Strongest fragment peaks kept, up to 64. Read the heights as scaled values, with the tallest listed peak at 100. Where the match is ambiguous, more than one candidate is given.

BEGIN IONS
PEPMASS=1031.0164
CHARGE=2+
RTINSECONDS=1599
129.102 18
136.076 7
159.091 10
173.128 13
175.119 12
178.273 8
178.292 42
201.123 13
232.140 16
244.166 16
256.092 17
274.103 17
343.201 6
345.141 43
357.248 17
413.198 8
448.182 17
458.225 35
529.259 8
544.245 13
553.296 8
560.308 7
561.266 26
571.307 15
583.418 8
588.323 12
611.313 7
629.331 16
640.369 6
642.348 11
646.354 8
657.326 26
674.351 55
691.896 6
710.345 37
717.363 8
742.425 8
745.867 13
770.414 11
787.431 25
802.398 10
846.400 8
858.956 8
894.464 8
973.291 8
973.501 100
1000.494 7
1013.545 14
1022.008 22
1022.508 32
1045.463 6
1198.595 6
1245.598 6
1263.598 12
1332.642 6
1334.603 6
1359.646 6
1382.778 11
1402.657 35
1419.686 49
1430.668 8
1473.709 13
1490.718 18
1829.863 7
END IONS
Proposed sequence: DSAALLAPLFSEEEAREGR - very high
Modifications: none | Share of listed intensity explained: 52% | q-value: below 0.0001 | Source protein: Tudor domain-containing protein 6 (Tdrd6, P61407) | Protein's organism: Mus musculus | Measured neutral mass: 2060.018 Da | Residues whose order the peaks leave open: S2-A3, P8-E12, A15-E17
Peak labels: y_18²⁺ 973.501, y_12 1419.686, b_4 345.141, y_12²⁺ 710.345, b_5 458.225, y_12-NH3 1402.657, precursor-NH3²⁺ 1022.508, precursor-H2O²⁺ 1022.008, y_13 1490.718, b_3 274.103, b_3-H2O 256.092, y_2 232.140, b_6 571.307, y_13²⁺ 745.867, b_14 1473.709, y_5 588.323, y_1 175.119, b_7 642.348, y_14²⁺ 802.398, y_6 717.363, y_16²⁺ 894.464, y_15²⁺ 858.956, y_7 846.400, b_6-H2O 553.296, y_9-NH3 1045.463

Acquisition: The sample was prepared from Mus musculus. Conditions of this sample: material: chromatoid body from testis; genotype: control (Smg6 floxed, Ngn3-Cre negative); extract: DDX4 immunoprecipitation (chromatoid body isolation). The protein sample was treated with trypsin for digestion. Instrument = LTQ Orbitrap Elite; fragmentation = HCD.